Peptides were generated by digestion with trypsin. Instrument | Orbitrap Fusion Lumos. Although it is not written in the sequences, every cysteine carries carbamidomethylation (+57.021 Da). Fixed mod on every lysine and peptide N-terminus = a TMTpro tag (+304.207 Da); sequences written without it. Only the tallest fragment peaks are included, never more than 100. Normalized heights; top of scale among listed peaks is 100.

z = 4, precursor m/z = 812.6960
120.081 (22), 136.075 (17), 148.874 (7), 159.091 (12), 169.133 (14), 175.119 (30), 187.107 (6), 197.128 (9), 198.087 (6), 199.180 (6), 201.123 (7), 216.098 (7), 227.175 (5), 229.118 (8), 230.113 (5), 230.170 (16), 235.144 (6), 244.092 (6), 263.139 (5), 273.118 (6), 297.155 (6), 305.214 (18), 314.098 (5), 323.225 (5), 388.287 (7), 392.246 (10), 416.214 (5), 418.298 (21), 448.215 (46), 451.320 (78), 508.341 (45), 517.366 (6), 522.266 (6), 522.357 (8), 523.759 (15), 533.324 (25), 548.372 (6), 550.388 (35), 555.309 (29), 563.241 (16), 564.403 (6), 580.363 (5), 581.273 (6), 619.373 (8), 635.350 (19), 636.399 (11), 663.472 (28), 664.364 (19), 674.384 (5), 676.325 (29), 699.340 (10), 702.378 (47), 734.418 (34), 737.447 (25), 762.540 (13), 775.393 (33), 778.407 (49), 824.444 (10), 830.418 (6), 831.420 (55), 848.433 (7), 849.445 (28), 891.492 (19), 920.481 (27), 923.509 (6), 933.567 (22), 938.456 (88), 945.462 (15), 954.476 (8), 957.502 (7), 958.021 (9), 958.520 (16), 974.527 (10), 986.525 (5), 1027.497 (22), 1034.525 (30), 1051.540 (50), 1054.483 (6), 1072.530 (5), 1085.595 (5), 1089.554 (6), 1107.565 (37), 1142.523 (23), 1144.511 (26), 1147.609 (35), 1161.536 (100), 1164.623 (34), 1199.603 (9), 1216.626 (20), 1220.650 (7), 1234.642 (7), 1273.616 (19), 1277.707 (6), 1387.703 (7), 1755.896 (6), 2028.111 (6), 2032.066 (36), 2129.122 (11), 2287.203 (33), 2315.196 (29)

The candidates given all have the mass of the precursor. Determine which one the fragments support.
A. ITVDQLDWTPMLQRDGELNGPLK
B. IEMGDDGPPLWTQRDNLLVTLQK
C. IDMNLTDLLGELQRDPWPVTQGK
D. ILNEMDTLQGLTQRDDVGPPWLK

Option C, IDMNLTDLLGELQRDPWPVTQGK.

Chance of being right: 0.99
Annotation: {"y1": 451.320, "y2": 508.341, "y3": 636.399, "y4": 737.447, "y6": 933.567, "y14^2": 958.021, "y15": 2028.111, "b1": 418.298, "b2": 533.324, "b3": 664.364, "b4": 778.407, "b5": 891.492, "b7": 1107.565, "b8": 1220.650, "b15": 2032.066, "b16": 2129.122, "b17": 2315.196, "y3-NH3": 619.373, "b6-H2O": 974.527, "b7-H2O": 1089.554, "a17": 2287.203, "immonium W": 159.091, "cleaved tag": 305.214, "y14^2+i": 958.520}